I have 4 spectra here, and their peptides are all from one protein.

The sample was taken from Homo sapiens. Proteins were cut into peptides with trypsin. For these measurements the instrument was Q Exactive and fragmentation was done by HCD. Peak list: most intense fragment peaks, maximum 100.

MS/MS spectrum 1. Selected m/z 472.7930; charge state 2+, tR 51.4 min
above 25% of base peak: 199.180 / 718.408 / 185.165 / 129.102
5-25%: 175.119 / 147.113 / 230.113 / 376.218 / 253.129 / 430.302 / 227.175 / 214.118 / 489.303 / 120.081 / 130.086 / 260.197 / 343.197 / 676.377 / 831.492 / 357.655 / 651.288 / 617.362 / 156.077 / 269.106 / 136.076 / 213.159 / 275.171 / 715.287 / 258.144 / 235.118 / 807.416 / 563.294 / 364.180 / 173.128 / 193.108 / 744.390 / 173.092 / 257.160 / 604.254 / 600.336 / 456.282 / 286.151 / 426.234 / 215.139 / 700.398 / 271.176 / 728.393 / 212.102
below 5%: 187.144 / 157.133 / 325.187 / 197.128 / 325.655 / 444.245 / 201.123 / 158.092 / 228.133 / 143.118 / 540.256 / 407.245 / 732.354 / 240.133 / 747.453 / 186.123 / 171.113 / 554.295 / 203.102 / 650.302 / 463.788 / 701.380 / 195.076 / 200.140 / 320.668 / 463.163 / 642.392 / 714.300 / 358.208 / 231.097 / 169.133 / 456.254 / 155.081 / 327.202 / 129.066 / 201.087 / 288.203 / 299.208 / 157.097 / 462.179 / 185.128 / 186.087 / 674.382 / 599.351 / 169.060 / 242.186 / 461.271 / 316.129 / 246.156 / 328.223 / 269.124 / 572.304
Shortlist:
1. LITQLTQK	99%
Marked peaks:
* 147.113 = y1+
* 275.171 = y2+
* 376.218 = y3+
* 489.303 = y4+
* 617.362 = y5+
* 718.408 = y6+
* 831.492 = y7+
* 227.175 = b2+
* 328.223 = b3+
* 456.282 = b4+
* 129.102 = y1-H2O+
* 130.086 = y1-NH3+
* 257.160 = y2-H2O+
* 258.144 = y2-NH3+
* 358.208 = y3-H2O+
* 599.351 = y5-H2O+
* 600.336 = y5-NH3+
* 700.398 = y6-H2O+
* 701.380 = y6-NH3+
* 407.245 = y7-H2O++
* 199.180 = a2+
* 463.788 = p-H2O++
* 187.144 = int. IT-CO
* 197.128 = int. IT-H2O
* 212.102 = int. TQ-H2O
* 215.139 = int. IT
* 230.113 = int. TQ
* 325.187 = int. ITQ-H2O
* 343.197 = int. ITQ
* 444.245 = int. TQLT

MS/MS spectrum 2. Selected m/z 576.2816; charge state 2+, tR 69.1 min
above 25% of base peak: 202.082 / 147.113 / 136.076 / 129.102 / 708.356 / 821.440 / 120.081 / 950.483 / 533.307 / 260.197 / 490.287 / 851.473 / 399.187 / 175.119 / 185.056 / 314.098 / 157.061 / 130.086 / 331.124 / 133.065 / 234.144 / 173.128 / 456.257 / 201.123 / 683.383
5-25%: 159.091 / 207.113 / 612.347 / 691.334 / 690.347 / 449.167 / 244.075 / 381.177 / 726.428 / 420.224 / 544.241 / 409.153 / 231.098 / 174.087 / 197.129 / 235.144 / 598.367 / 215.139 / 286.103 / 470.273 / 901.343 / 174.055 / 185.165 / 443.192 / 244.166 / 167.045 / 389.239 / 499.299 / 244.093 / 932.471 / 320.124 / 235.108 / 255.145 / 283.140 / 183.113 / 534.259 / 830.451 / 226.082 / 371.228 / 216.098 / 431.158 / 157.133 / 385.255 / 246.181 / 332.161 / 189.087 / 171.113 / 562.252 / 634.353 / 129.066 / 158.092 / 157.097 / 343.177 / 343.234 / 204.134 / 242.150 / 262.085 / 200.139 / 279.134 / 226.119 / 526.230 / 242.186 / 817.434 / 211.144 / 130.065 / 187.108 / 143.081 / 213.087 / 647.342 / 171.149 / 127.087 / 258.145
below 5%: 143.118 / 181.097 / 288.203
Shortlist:
1. SNELW(+31.99)TEIK	90%
Marked peaks:
* 147.113 = y1+
* 260.197 = y2+
* 389.239 = y3+
* 490.287 = y4+
* 708.356 = y5+
* 821.440 = y6+
* 950.483 = y7+
* 202.082 = b2+
* 331.124 = b3+
* 129.102 = y1-H2O+
* 130.086 = y1-NH3+
* 242.186 = y2-H2O+
* 371.228 = y3-H2O+
* 690.347 = y5-H2O+
* 691.334 = y5-NH3+
* 932.471 = y7-H2O+
* 185.056 = b2-NH3+
* 314.098 = b3-NH3+
* 174.087 = a2+
* 431.158 = int. W(+31.99)TE-H2O
* 449.167 = int. W(+31.99)TE
* 562.252 = int. ELW(+31.99)T
* 159.091 = imm. W

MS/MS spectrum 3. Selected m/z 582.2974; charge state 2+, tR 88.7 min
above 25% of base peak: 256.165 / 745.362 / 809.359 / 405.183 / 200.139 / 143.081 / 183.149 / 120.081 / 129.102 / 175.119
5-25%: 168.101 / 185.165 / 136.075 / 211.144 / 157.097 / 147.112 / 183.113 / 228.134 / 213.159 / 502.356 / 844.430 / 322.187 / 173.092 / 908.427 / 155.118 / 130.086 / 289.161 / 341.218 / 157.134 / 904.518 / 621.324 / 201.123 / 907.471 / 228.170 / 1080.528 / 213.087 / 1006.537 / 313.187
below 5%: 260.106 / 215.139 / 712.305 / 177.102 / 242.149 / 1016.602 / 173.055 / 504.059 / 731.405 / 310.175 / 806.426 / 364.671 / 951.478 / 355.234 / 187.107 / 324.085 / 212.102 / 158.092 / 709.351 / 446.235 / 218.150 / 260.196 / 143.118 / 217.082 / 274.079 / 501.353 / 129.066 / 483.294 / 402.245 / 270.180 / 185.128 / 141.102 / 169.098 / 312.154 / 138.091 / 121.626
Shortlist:
1. (+43.01)-VIVPNM(+15.99)EFR	85%
Marked peaks:
* 175.119 = y1+
* 322.187 = y2+
* 712.305 = y5+
* 809.359 = y6+
* 405.183 = y6++
* 908.427 = y7+
* 143.081 = b1+
* 256.165 = b2+
* 355.234 = b3+
* 158.092 = y1-NH3+
* 745.362 = y6-CH4SO+
* 844.430 = y7-CH4SO+
* 228.170 = a2+
* 120.081 = imm. F

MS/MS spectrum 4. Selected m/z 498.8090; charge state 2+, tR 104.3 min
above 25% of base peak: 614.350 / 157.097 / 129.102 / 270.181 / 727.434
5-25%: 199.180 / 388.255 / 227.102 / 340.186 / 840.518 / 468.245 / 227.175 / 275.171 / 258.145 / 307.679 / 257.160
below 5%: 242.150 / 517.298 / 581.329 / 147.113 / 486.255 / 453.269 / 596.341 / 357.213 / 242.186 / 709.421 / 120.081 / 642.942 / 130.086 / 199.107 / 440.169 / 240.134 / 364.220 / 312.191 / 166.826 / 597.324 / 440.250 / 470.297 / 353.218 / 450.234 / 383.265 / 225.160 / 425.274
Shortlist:
1. (+43.01)-IIIPEIQK	90%
Marked peaks:
* 147.113 = y1+
* 275.171 = y2+
* 388.255 = y3+
* 517.298 = y4+
* 614.350 = y5+
* 307.679 = y5++
* 727.434 = y6+
* 364.220 = y6++
* 840.518 = y7+
* 157.097 = b1+
* 270.181 = b2+
* 383.265 = b3+
* 130.086 = y1-NH3+
* 257.160 = y2-H2O+
* 258.145 = y2-NH3+
* 596.341 = y5-H2O+
* 597.324 = y5-NH3+
* 709.421 = y6-H2O+
* 129.102 = a1+
* 242.186 = a2+
* 199.107 = int. PE-CO
* 199.180 = int. II-CO
* 227.102 = int. PE
* 227.175 = int. II
* 242.150 = int. IQ
* 340.186 = int. IPE
* 453.269 = int. IIPE
* 468.245 = int. PEIQ

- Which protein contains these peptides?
  Exportin-2 (CSE1L, P55060).

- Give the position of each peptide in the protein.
  SNELWTEIK (166-174), VIVPNMEFR (347-355), LITQLTQK (594-601), IIIPEIQK (825-832).

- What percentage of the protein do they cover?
  4% of the sequence (34 out of 971 residues).